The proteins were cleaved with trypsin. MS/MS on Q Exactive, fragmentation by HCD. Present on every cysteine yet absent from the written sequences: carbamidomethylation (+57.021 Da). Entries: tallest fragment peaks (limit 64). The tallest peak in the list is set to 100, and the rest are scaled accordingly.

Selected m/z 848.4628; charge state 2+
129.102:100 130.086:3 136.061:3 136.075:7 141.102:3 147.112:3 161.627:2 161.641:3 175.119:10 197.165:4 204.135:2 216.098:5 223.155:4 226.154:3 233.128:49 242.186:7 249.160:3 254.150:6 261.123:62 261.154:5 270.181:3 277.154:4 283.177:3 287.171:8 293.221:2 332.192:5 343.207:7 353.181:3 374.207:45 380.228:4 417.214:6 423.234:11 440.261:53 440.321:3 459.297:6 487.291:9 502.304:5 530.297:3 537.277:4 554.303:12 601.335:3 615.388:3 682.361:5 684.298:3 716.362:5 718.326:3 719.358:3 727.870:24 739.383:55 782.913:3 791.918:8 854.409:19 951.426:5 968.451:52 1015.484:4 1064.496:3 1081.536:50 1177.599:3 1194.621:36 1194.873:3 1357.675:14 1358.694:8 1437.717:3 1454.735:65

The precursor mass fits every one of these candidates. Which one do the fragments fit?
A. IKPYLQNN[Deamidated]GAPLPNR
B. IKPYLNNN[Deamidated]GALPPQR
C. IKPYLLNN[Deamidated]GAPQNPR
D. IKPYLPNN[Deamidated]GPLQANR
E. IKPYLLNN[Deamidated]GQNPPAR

The answer is IKPYLLNN[Deamidated]GQNPPAR, option E.

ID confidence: firm, 99%
Peak annotations:
- imm(Y), 136.075
- y1, 175.119
- internal KP, 226.154
- internal PY-28, 233.128
- b2, 242.186
- internal YL-28, 249.160
- internal PY, 261.123
- internal YL, 277.154
- y3, 343.207
- internal PYL, 374.207
- y4-17, 423.234
- y4, 440.261
- internal PYLL, 487.291
- b4, 502.304
- y5-17, 537.277
- y5, 554.303
- internal PYLLN, 601.335
- b5, 615.388
- y6, 682.361
- internal PYLLNN[Deamidated], 716.362
- y13-17(2+), 719.358
- y13(2+), 727.870
- y7, 739.383
- y14(2+), 791.918
- y8, 854.409
- y9-17, 951.426
- y9, 968.451
- y10, 1081.536
- y11-17, 1177.599
- y11, 1194.621
- y12, 1357.675
- y13-17, 1437.717
- y13, 1454.735